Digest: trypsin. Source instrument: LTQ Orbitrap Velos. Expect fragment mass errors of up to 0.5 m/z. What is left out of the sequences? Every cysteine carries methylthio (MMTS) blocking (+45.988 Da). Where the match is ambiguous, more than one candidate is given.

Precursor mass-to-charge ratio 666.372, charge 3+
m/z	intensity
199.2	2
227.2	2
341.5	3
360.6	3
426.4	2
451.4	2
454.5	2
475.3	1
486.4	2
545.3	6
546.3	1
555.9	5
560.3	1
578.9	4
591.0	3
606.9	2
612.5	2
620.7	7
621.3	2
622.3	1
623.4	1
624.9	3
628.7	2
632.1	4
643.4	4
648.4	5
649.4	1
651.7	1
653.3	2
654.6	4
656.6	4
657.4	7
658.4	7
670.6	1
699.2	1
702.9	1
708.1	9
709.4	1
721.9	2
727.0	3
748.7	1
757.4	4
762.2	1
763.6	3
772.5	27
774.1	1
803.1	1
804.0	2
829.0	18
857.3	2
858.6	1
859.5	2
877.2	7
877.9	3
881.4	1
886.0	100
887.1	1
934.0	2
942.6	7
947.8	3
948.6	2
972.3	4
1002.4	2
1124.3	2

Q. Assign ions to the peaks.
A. 545.3 (y5+), 757.4 (y7+ +VL), 578.9 (y10++ +NRE), 643.4 (y11++ +E), 708.1 (y12++ +E), 772.5 (y13++ +E), 829.0 (y14++ +L), 886.0 (y15++ +N), 942.6 (y16++ +L), 227.2 (b2+ +LL), 454.5 (b4+ +NL), 620.7 (b10++), 727.0 (b12++ +VL), 546.3 (y5+ 13C)

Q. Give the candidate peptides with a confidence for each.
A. LLNLEEENREVLPISTK
Posterior probability: 0.99

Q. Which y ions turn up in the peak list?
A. y5, y7, y10, y11, y12, y13, y14, y15 and y16.

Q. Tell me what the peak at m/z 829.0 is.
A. The ion y14++ accounts for m/z 829.0: the last 14 residues (LEEENREVLPISTK), charge 2+.

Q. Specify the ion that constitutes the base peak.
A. The peak at m/z 886.0 belongs to y15++, i.e. the last 15 residues (NLEEENREVLPISTK), charge 2+.